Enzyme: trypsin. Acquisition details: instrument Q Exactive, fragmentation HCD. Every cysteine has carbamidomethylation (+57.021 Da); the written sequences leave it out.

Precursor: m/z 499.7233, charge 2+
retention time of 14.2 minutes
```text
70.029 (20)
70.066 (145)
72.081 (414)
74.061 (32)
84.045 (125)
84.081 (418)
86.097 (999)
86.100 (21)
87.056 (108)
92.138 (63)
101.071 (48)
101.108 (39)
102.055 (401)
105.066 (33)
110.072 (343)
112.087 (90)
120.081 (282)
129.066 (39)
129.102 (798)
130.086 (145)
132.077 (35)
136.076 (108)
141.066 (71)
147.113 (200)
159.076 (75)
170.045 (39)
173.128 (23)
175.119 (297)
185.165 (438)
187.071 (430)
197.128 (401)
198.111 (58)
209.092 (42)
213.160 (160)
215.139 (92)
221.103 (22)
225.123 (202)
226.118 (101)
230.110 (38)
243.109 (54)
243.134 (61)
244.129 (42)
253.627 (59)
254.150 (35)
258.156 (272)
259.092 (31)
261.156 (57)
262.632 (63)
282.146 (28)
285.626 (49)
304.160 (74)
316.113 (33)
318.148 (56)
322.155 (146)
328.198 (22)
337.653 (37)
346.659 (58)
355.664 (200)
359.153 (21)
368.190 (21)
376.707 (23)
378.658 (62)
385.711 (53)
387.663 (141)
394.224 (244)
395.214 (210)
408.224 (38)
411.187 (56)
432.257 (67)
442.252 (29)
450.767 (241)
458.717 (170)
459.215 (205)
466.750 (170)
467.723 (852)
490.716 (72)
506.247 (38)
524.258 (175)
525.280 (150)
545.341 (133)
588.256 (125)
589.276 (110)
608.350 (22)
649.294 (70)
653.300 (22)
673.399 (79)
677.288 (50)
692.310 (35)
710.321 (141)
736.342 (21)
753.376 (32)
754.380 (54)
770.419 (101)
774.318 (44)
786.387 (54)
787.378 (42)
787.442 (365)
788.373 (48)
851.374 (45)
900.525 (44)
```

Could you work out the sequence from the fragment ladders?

Precursor m/z = 499.7233, charge = 2+, neutral mass = 997.432 Da.

From the C-terminus, the y series, with water plus one proton (19.018) as its origin:
y1 175.119: +156.101 = R
y2 322.155: +147.036 = M(+15.99)
y3 459.215: +137.060 = H
y4 588.256: +129.041 = E
y ion 774.318: +186.062 = possibly W, or A + D, or E + G (order not shown)
Interval from the last y ion to the full peptide (MH+): 224.12 = residues left unassigned

Take a proton (1.007) as the start and read the b series from the N-terminus:
b ion 225.123: +224.116 = residues left unassigned
b ion 282.146: +57.023 = G
b ion 411.187: +129.041 = E
b ion 677.288: +266.101 = possibly E + H (order not shown)
What is left from the last b ion to MH+ less water: 303.14 = possibly M(+15.99) + R (order not shown)

Partial sequence: <224.116>GEEHM[Oxidation]R.

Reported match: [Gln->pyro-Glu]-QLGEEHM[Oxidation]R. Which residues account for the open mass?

224.116: [Gln->pyro-Glu]-QL, 224.116 by calculation
The peptide's calculated mass is 997.429 Da.

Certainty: almost certain, 99%
Fragment matches: [(84.045, "a1"), (86.097, "L/I immonium"), (101.071, "Q immonium"), (102.055, "E immonium"), (110.072, "H immonium"), (112.087, "R-NH3 immonium"), (175.119, "y1"), (197.128, "a2"), (225.123, "b2"), (254.150, "a3"), (258.156, "y2-CH4SO"), (282.146, "b3"), (285.626, "y4-H2O²⁺"), (316.113, "int GEE"), (322.155, "y2"), (355.664, "y6-CH4SO²⁺"), (359.153, "y5²⁺"), (378.658, "y6-H2O²⁺"), (387.663, "y6²⁺"), (395.214, "y3-CH4SO"), (411.187, "b4"), (459.215, "y3"), (467.723, "parent-CH4SO²⁺"), (490.716, "parent-H2O²⁺"), (524.258, "y4-CH4SO"), (588.256, "y4"), (649.294, "a6"), (653.300, "y5-CH4SO"), (677.288, "b6"), (710.321, "y6-CH4SO"), (774.318, "y6")]